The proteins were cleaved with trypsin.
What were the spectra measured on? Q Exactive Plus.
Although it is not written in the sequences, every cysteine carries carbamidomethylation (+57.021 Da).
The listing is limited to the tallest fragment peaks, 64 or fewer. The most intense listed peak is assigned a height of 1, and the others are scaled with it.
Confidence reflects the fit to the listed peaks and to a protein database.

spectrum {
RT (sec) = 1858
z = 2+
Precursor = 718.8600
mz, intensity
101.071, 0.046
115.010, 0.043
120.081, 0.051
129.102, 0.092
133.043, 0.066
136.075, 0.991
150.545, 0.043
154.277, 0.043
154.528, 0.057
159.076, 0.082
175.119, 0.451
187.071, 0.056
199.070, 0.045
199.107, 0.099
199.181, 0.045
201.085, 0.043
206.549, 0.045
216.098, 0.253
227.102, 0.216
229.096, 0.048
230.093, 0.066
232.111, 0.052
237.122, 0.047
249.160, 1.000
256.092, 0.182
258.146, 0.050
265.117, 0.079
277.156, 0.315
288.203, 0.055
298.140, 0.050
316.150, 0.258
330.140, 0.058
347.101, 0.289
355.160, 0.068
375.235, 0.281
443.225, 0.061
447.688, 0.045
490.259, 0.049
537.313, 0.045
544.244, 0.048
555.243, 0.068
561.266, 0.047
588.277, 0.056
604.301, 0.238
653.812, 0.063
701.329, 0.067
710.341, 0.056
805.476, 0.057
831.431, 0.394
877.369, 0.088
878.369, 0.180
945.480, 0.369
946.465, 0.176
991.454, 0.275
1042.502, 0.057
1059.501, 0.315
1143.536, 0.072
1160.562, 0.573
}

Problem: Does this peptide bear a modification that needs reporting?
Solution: No reportable modification.

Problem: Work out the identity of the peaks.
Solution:
* 175.12 = y1
* 288.20 = y2
* 375.24 = y3
* 490.26 = y4
* 604.30 = y5
* 831.43 = y7
* 945.48 = y8
* 1059.50 = y9
* 1160.56 = y10
* 277.16 = b2
* 701.33 = y6-17
* 1042.50 = y9-17
* 1143.54 = y10-17
* 653.81 = y11-17^2
* 588.28 = b5-18
* 249.16 = a2
* 710.34 = p-17^2
* 216.10 = internal-TN
* 237.12 = internal-YT-28
* 265.12 = internal-YT
* 298.14 = internal-DSI-18
* 316.15 = internal-DSI
* 330.14 = internal-TNN
* 443.23 = internal-TNNL
* 136.08 = Y immonium

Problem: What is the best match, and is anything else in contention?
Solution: LYTNNLNNDSIR
P(correct): 0.99

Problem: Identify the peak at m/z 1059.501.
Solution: The ion at m/z 1059.501 is y9, corresponding to the last 9 residues (NNLNNDSIR), charge 1+.

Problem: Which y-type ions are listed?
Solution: y1, y2, y3, y4, y5, y7, y8, y9 and y10.

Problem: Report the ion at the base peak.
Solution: m/z 249.160 is due to a2, that is, the first 2 residues (LY), charge 1+, minus CO.

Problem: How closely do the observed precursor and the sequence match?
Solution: Error -0.1 ppm vs. calculated m/z 718.8601.